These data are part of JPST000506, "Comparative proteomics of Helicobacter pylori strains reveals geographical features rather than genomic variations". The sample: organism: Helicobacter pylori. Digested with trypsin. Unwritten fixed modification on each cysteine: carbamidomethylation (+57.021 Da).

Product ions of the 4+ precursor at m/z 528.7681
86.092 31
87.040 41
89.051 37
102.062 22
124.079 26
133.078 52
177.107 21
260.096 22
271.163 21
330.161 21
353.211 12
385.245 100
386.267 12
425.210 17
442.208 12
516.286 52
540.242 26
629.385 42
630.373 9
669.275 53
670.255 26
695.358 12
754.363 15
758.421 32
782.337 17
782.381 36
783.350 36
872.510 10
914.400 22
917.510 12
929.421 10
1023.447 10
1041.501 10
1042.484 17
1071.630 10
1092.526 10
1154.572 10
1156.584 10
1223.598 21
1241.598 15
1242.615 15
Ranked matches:
1. SSHLDEIMQLSLELMPLR [0.60]
2. SSHLDELMQLSLELMPLR [0.35]
Interpreted peaks, taking the likeliest candidate: 629.385: y5 | 758.421: y6 | 1071.630: y9 | 425.210: b4 | 540.242: b5 | 669.275: b6 | 782.381: b7 | 1154.572: b10 | 1241.598: b11 | 1023.447: b9-18 | 1223.598: b11-18